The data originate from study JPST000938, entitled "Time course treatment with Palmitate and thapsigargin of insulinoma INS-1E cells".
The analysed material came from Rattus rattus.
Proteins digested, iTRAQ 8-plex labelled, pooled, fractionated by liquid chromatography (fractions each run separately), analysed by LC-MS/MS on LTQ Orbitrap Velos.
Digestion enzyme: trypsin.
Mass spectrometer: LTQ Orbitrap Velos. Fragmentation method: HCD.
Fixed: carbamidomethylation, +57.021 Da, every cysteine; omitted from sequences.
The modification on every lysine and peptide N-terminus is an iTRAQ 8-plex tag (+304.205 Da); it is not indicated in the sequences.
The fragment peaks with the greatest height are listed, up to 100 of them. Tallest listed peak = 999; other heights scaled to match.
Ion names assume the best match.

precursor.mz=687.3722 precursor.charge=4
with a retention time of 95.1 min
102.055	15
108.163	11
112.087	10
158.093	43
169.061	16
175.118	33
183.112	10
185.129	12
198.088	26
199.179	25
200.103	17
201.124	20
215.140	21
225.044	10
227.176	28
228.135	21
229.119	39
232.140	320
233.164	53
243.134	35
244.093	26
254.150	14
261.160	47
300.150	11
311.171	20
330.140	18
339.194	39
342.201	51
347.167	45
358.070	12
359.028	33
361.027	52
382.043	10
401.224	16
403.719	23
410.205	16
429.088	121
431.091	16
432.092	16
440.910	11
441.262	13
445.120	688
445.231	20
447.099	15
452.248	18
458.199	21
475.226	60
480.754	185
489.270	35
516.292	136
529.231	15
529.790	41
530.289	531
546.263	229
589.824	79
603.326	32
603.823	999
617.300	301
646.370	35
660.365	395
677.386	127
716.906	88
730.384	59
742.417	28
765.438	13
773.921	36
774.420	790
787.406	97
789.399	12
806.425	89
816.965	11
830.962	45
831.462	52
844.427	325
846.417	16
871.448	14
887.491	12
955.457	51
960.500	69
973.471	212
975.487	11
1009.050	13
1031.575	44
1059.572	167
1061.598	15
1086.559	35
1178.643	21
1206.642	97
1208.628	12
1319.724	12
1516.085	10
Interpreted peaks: {"y1": 175.118, "y2": 232.140, "y3": 347.167, "y4": 475.226, "y5": 546.263, "y6": 617.300, "y7": 730.384, "y8": 787.406, "y9": 844.427, "y10": 973.471, "y11": 1086.559, "b3": 677.386, "b3++": 339.194, "b4": 806.425, "b4++": 403.719, "b5++": 452.248, "b6": 960.500, "b6++": 480.754, "b7": 1059.572, "b7++": 530.289, "b8": 1206.642, "b8++": 603.823, "b9": 1319.724, "b9++": 660.365, "b10++": 716.906, "b11++": 774.420, "b12++": 830.962, "b16++": 1009.050, "y1-NH3": 158.093, "y3-NH3": 330.140, "y4-NH3": 458.199, "y5-NH3": 529.231, "y6-H2O++": 300.150, "y10-H2O": 955.457, "b4-NH3": 789.399, "a7": 1031.575, "a8": 1178.643, "LA internal": 185.129, "IL-CO internal": 199.179, "AQ internal": 200.103, "LD-CO internal": 201.124, "LE-CO internal": 215.140, "IL internal": 227.176, "GGL internal": 228.135, "LD internal": 229.119, "FI-CO internal": 233.164, "LE internal": 243.134, "QD internal": 244.093, "PGV internal": 254.150, "FI internal": 261.160, "ILD internal": 342.201, "PGVF internal": 401.224, "FILD internal": 489.270, "immonium E": 102.055, "immonium R-NH3": 112.087, "b12++ isotope": 831.462}
Ranking:
1) RTDEPGVFILDLLEGGLAAQDGR [99%]
PTMs: only the fixed ones
Elemental formula: C113[13C]7H196N33[15N]O39
Calculated mass: 2745.4604 Da
Matched intensity: 79%
Bond coverage: 20 of 22
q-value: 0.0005
Order taken from the database: R1-D3